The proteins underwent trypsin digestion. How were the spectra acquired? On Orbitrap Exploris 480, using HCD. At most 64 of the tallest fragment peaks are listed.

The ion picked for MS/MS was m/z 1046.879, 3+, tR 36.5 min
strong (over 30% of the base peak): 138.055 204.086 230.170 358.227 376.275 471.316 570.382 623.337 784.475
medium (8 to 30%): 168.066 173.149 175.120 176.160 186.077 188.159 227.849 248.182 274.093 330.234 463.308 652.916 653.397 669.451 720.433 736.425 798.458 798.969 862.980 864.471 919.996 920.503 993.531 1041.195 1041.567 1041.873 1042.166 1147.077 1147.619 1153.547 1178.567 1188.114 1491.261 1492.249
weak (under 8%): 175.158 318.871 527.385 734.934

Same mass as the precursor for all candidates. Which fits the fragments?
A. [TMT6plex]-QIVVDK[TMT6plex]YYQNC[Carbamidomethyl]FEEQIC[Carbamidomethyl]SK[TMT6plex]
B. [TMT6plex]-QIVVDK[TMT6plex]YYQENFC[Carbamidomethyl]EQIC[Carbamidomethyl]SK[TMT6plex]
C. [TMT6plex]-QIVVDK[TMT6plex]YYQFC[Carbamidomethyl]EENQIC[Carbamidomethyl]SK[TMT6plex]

Answer: B
Count the b and y ions that match: 12 for A, 15 for B and 11 for C.

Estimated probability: 0.99
Assigned peaks:
230.17	cleaved tag
330.23	a1
358.23	b1
376.28	y1
463.31	y2
471.32	b2
570.38	b3
623.34	y3
669.45	b4
736.43	y4
784.48	b5
798.46	b9++
862.98	b10++
864.47	y5
920.00	b11++
993.53	y6
1041.20	prec-NH3+++
1153.55	y7